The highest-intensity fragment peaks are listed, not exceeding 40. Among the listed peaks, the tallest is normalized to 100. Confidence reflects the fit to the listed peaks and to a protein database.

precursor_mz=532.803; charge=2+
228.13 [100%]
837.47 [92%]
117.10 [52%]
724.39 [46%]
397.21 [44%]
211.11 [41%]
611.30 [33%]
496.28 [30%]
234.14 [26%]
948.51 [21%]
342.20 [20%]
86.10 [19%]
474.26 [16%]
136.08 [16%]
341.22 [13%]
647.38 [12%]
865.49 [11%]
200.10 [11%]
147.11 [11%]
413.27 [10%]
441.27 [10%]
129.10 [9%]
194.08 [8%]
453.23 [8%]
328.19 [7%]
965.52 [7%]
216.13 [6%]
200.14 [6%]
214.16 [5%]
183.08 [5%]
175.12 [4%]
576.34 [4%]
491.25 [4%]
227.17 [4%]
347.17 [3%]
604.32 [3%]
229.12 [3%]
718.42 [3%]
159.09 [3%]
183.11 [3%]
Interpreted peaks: y1 at 147.11, y2 at 234.14, y3 at 397.21, y4 at 496.28, y5 at 611.30, y6 at 724.39, y7 at 837.47, y8 at 965.52, b2 at 228.13, b3 at 341.22, y1-H2O at 129.10, y2-H2O at 216.13, y8-NH3 at 948.51, y8-H2O++ at 474.26, b2-NH3 at 211.11, a2 at 200.14, internal-LL at 227.17, internal-LD at 229.12, internal-LDV at 328.19, internal-LLD at 342.20, internal-LLDV at 441.27, internal-LDVY at 491.25, imm. L/I at 86.10, imm. Y at 136.08
Candidate peptides:
* VQLLDVYSK (firm, 99%)
PTMs: none | Molecular formula: C49H81N11O15 | Bond coverage: 8 of 8 | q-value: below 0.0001 | Protein: Importin N-terminal domain-containing protein (SMACR_00993, A0A8S8ZHG6) | Measured neutral mass: 1063.591 Da | Order taken from the database: none

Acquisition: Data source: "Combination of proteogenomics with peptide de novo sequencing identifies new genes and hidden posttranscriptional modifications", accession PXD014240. The biological material was derived from Sordaria macrospora. Conditions of this sample: strain: R19027 (wild type); genotype: wild type; genome: PRJNA391581; material: mycelium; time: 7 days; medium: BMM liquid medium; method: trypsin digestion, pH 8. Digestion protease: trypsin.